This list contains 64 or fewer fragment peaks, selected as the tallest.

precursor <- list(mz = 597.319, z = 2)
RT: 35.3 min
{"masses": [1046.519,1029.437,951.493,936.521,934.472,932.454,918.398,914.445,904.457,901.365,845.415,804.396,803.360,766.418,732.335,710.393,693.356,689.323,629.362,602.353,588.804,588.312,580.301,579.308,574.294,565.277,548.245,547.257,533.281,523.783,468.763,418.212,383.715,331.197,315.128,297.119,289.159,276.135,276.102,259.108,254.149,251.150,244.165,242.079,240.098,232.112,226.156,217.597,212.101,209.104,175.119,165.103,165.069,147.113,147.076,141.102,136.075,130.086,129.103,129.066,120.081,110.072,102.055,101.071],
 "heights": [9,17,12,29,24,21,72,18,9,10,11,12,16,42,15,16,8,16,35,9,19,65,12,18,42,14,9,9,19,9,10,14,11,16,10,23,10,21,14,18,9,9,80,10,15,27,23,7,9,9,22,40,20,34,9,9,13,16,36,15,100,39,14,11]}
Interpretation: EQGLHGQLSPK
Match confidence: secure, 99%
Competing matches: none found
Mods: none
Theoretical neutral mass: 1192.6200 Da
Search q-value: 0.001
Residues whose order the peaks leave open: E1-Q2, G6-L8
Labelled peaks: {"101.07": "imm(Q)", "102.06": "a1", "110.07": "imm(H)", "129.10": "y1-H2O", "130.09": "y1-NH3", "147.11": "y1", "226.16": "y2-H2O", "240.10": "b2-H2O", "244.17": "y2", "251.15": "internal LH", "297.12": "b3-H2O", "315.13": "b3", "331.20": "y3", "383.72": "y7²⁺", "468.76": "y9²⁺", "523.78": "y10-H2O²⁺", "547.26": "b5-H2O", "548.25": "b5-NH3", "565.28": "b5", "588.31": "precursor-H2O²⁺", "588.80": "precursor-NH3²⁺", "629.36": "y6", "732.34": "b7-H2O", "766.42": "y7", "845.42": "b8-H2O", "932.45": "b9-H2O", "936.52": "y9"}

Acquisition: The proteins underwent trypsin digestion. Tandem mass spectra were obtained by HCD.